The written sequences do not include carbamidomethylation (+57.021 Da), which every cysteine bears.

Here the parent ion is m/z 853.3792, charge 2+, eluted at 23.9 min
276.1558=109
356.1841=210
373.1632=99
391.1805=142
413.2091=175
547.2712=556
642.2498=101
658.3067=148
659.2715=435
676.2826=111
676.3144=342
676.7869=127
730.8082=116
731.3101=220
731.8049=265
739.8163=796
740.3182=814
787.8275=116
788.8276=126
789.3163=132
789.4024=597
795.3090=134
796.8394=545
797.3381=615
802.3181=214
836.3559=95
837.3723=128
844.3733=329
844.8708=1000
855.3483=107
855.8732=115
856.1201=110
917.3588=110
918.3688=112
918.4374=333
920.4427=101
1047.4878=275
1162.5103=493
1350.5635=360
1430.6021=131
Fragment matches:
276.1558 y2 +EK
391.1805 y3 +D
547.2712 y4 +R
676.3144 y5 +E
789.4024 y6 +L
918.4374 y7 +E
1047.4878 y8 +E
1162.5103 y9 +D
1350.5635 y11 +GM
739.8163 y12++ +Q
796.8394 y13++ +N
356.1841 b3 +INQ
413.2091 b4 +G
659.2715 b6 +MD
917.3588 b8 +EE
658.3067 b11++ +LER
1430.6021 b12 +D
373.1632 y3-H2O
730.8082 y12-H2O++
731.3101 y12-NH3++
787.8275 y13-H2O++
642.2498 b6-NH3
844.3733 precursor-H2O++
844.8708 precursor-NH3++
740.3182 y12++ M+1
797.3381 y13++ M+1
918.3688 b8 M+1
Top hit: INQGMDEELERDEK
Est. probability: 99%
Calculated mass: 1704.7625 Da; Matched intensity: 84%; Cleavages seen: 12 of 13; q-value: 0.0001; Residues whose order the peaks leave open: E13-K14

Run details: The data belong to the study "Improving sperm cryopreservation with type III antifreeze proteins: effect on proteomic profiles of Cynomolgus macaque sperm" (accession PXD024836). Conditions of this sample: organism: Macaca fascicularis; material: sperm. The protease here was trypsin. MS instrument: timsTOF Pro.